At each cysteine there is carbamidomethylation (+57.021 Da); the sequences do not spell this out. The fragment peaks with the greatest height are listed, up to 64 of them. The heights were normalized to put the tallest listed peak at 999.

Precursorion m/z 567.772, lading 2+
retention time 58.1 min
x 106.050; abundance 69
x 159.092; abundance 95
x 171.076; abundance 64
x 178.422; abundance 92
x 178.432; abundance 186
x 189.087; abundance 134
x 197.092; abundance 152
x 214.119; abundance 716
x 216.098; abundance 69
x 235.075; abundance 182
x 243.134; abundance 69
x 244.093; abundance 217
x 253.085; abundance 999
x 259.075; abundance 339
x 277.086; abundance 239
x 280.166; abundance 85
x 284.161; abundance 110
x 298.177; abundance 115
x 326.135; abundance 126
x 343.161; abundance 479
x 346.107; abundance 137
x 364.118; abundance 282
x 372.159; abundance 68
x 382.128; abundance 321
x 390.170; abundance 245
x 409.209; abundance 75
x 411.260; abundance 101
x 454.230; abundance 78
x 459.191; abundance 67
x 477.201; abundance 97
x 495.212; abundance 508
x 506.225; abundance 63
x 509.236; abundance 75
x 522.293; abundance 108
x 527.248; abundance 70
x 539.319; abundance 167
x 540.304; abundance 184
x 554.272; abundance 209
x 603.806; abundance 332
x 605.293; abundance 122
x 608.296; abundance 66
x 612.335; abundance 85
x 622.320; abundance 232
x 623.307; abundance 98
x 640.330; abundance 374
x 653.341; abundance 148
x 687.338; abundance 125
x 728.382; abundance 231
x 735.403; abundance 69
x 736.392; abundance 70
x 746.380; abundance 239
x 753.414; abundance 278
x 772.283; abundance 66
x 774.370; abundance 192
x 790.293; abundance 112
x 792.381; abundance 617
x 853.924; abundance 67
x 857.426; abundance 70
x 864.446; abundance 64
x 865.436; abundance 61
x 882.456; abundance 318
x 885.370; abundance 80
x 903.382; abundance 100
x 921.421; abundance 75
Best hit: VNEPSILEM(ox)S
Confidence in the match: 0.99
PTMs: oxidation on M9 | Formula: C47H79N11O19S | Share of listed intensity explained: 77% | Cleavages seen: 7 of 9 | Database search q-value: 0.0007 | Measured neutral mass: 1133.529 Da | Specificity: one end was not made by the enzyme | Order not fixed by the main ion series: V1-N2, P4-S5
Fragment assignments: 253.085 -> y2+, 214.119 -> b2+, 792.381 -> y7+, 495.212 -> y4+, 343.161 -> b3+, 640.330 -> b6+, 259.075 -> int(EM(ox)-H2O), 382.128 -> y3+, 882.456 -> b8+, 364.118 -> y3-H2O+, 753.414 -> b7+, 390.170 -> int(LEM(ox)), 277.086 -> int(EM(ox)), 622.320 -> b6-H2O+, 728.382 -> y7-CH4SO+, 244.093 -> int(NE), 774.370 -> y7-H2O+, 540.304 -> int(PSILE), 235.075 -> y2-H2O+, 197.092 -> b2-NH3+, 189.087 -> y2-CH4SO+, 326.135 -> b3-NH3+, 687.338 -> int(PSILEM(ox)), 298.177 -> int(PSI), 411.260 -> int(PSIL), 623.307 -> b6-NH3+, 477.201 -> y4-H2O+, 280.166 -> int(PSI-H2O), 612.335 -> a6+, 509.236 -> b5-H2O+, 921.421 -> y8+, 857.426 -> y8-CH4SO+, 527.248 -> b5+, 736.392 -> b7-NH3+, 106.050 -> y1+, 735.403 -> b7-H2O+, 216.098 -> int(NE-CO), 243.134 -> int(LE), 372.159 -> int(LEM(ox)-H2O), 608.296 -> y5+, 864.446 -> b8-H2O+, 865.436 -> b8-NH3+

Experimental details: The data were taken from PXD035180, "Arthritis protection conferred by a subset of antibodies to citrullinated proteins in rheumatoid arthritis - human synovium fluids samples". Source species: Homo sapiens. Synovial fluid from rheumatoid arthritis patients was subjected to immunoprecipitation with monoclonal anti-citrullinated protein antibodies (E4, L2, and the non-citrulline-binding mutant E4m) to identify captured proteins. Sample details: material: synovial fluid, immunoprecipitated; clinical group: rheumatoid arthritis. The peptides come from proteins digested with trypsin. Instrument = Orbitrap Fusion Lumos; fragmentation = HCD.